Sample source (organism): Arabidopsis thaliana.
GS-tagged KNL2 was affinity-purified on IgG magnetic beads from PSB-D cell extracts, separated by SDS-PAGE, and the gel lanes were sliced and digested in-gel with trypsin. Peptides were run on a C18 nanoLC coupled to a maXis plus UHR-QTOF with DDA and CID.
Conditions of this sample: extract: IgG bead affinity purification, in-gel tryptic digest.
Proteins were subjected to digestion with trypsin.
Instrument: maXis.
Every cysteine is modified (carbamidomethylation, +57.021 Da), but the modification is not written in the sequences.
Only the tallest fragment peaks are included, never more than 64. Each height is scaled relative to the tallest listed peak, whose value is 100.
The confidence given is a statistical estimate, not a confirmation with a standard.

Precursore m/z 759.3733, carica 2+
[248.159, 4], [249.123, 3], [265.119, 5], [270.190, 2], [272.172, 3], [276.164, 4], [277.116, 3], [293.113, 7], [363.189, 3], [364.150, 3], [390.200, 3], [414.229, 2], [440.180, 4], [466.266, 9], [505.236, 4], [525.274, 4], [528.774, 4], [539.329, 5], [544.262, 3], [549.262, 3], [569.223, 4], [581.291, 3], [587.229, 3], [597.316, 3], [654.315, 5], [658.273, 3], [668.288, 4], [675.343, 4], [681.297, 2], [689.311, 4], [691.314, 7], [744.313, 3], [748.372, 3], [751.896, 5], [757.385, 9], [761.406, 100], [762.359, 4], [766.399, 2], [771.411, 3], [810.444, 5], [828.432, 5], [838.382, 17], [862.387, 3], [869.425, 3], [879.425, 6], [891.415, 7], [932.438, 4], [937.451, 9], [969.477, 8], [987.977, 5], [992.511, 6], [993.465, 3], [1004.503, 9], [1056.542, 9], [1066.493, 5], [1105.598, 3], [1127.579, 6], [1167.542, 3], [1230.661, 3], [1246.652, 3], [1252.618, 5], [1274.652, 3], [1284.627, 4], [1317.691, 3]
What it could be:
- [+26.0157]-RGGIDEPFAWESK - 25%
Explained peaks:
- 363.19: y3
- 525.27: b5
- 549.26: y4
- 654.32: b6
- 969.48: b9
- 993.47: y8